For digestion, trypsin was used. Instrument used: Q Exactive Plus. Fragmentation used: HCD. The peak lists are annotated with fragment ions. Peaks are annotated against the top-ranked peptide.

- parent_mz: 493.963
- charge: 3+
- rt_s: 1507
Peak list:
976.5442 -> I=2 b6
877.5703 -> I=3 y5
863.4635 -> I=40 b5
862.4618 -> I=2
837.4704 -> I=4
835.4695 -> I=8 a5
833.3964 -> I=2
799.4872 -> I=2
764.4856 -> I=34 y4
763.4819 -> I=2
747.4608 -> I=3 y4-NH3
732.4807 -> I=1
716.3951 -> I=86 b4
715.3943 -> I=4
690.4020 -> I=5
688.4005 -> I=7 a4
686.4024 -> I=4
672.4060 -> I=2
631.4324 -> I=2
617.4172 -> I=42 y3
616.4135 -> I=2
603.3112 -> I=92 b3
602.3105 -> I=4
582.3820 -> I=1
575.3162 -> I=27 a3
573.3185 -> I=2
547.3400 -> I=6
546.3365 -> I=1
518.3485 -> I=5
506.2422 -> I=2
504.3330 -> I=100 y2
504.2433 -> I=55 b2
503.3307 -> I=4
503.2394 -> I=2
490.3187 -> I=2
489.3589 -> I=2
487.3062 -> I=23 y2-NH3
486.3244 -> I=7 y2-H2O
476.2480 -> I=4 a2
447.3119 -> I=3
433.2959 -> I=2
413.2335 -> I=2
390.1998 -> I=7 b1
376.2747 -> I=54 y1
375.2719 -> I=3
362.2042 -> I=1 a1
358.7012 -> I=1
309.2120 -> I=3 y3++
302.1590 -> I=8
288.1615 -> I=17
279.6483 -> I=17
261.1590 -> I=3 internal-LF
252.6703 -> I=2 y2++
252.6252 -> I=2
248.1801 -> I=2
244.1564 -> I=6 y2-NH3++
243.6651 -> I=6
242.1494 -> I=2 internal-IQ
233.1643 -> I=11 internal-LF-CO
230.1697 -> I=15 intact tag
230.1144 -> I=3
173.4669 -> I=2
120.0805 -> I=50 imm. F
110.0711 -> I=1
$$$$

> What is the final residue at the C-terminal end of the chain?
Lysine (K)

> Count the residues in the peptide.
Residues: 8.

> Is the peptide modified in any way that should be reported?
Yes, record a TMT 6/10/11-plex tag on the N-terminus, carbamidomethylation on C1 and a TMT 6/10/11-plex tag on K8.

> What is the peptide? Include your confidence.
[TMT6plex]-C[Carbamidomethyl]NVLFIQK[TMT6plex]
Chance of being right: 0.99

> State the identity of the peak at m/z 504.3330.
m/z 504.3330: y2, the last 2 residues (QK), charge 1+.

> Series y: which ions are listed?
y1, y2, y3, y4 and y5.